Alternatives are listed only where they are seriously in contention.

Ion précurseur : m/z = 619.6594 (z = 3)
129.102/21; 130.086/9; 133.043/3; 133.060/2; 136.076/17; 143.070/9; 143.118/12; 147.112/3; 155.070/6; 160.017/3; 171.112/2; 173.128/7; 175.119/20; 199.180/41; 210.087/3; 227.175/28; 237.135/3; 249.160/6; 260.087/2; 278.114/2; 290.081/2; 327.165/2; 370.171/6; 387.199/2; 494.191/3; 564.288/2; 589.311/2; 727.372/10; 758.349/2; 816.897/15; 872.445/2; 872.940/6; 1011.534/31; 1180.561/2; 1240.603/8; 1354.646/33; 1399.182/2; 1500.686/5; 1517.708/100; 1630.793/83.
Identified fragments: 147.112: y1+ +K; 1630.793: y15+; 872.445: y16++ +L; 227.175: b2+ +IL; 129.102: y1-H2O+; 130.086: y1-NH3+; 199.180: a2+
Match: ILGGHLDAKGSFPW(diox)QAK (unlikely, 35%)

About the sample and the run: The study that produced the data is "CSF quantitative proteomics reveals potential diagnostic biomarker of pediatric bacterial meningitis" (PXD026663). Taxon: Homo sapiens. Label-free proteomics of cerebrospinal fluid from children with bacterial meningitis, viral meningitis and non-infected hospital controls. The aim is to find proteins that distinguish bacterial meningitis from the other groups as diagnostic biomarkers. Sample conditions: material: cerebrospinal fluid. Digestion enzyme: trypsin. The experiment used Q Exactive as its mass spectrometer. Processing: isotope clusters collapsed and converted to charge 1; other peaks left as measured.